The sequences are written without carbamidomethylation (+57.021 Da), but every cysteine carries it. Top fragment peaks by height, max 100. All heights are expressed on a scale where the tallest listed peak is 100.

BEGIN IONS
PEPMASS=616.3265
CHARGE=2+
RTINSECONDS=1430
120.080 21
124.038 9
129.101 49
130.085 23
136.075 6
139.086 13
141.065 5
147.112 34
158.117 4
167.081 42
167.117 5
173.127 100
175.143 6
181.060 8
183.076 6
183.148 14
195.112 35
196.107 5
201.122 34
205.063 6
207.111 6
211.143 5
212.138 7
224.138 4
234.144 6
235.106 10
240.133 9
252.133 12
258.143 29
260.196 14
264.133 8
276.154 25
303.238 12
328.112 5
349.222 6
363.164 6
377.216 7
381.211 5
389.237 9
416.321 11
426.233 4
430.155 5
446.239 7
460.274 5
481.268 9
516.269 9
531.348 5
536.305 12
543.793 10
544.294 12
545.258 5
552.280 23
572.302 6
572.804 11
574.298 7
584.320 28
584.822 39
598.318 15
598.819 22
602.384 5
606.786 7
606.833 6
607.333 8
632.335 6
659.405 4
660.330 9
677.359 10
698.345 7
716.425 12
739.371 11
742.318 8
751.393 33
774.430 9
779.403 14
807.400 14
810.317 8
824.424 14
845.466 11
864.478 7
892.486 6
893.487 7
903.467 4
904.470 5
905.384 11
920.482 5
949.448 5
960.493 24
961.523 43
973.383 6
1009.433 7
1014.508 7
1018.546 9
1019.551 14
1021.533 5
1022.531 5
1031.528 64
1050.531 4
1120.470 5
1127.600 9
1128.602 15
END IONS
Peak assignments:
147.112 → y1 +K
303.238 → y2 +K(+28.03)
416.321 → y3 +L
531.348 → y4 +D
602.384 → y5 +A
716.425 → y6 +N
845.466 → y7 +E
960.493 → y8 +D
1031.528 → y9 +A
516.269 → y9 2+
572.804 → y10 2+ +I
201.122 → b2 +SI
129.101 → y1-H2O
130.085 → y1-NH3
1014.508 → y9-NH3
173.127 → a2
430.155 → int. ADEN
Plausible peptides:
  SIADENADLK(+28.03)K	fairly confident, 90%
Calculated monoisotopic mass: 1230.6456 Da
Precursor error: -5.8 ppm
Matched intensity: 31%
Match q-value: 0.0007
Taxon: Flavobacterium johnsoniae
Order not fixed by the main ion series: none

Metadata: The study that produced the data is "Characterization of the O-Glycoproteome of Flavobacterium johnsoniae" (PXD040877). Sample organism: Flavobacterium johnsoniae UW101. Conditions of this sample: strain: UW101; material: soluble fraction; extract: SDS-PAGE gel bands, trypsin digest. Digestion: trypsin. Instrument used: Orbitrap Fusion Lumos.